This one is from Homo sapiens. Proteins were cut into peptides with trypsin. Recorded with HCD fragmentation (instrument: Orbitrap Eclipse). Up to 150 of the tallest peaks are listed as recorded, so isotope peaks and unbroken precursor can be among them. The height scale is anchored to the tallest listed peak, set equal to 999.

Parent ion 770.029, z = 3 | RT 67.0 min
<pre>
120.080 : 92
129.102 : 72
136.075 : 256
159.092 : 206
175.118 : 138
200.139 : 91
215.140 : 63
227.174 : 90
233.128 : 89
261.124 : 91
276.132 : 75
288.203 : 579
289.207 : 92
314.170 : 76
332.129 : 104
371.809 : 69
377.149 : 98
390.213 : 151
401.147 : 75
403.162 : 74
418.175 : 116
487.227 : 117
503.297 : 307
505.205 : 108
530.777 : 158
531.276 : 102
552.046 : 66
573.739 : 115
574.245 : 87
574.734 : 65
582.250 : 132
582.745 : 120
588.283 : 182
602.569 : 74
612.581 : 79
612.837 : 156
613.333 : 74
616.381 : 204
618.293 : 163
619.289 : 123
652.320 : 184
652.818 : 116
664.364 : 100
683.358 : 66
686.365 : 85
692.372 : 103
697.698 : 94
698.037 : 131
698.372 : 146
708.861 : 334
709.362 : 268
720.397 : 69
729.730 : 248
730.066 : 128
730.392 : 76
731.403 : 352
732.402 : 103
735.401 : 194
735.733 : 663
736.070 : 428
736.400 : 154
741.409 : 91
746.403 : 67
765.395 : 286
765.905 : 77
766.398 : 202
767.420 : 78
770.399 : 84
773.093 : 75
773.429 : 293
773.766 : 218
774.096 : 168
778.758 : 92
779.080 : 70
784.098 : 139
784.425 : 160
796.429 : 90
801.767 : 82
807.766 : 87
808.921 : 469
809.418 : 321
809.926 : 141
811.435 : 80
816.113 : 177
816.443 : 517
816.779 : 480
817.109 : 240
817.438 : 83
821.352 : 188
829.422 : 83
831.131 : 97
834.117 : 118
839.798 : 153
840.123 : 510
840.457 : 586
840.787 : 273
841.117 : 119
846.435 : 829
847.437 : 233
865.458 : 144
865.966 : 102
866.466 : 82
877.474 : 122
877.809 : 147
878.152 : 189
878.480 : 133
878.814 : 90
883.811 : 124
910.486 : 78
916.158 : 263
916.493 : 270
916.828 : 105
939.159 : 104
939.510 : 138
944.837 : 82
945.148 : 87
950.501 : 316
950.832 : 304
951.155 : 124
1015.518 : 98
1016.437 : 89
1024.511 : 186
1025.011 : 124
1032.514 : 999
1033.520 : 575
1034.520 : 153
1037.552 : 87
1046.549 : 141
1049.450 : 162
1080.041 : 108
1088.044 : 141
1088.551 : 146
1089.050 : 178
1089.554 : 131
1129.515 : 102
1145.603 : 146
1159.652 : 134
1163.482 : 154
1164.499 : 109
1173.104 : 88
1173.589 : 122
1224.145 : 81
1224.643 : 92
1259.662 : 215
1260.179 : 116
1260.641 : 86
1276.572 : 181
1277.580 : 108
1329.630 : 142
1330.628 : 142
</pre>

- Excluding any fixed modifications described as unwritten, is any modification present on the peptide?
  No modifications to list.

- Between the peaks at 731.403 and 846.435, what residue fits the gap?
  Between the peaks lies a gap of 115.032, matching aspartate (D), for which the residue mass is 115.027.

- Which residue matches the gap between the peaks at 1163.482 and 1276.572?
  Subtraction gives 113.090, which matches the residue mass of leucine or isoleucine (L/I) (113.084).

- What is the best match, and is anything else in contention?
  YPDAKMDPMNIWDDIITNR
Chance of being right: 99%

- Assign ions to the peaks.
  136.075 [immonium Y] | 159.092 [immonium W] | 175.118 [y1] | 233.128 [a2] | 261.124 [b2] | 390.213 [y3] | 503.297 [y4] | 573.739 [b10-NH3++] | 574.245 [b10-NH3++ iso1] | 582.250 [b10++] | 616.381 [y5] | 731.403 [y6] | 732.402 [y6 iso1] | 821.352 [b7] | 846.435 [y7] | 847.437 [y7 iso1] | 1032.514 [y8] | 1033.520 [y8 iso1] | 1034.520 [y8 iso2] | 1049.450 [b9] | 1145.603 [y9] | 1163.482 [b10] | 1276.572 [b11] | 1277.580 [b11 iso1]

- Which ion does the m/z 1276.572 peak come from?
  The peak at m/z 1276.572 comes from b11, that is, the first 11 residues (YPDAKMDPMNI), charge 1+.

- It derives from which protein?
  DNA-dependent protein kinase catalytic subunit (PRKDC, P78527), residues 3168 to 3186.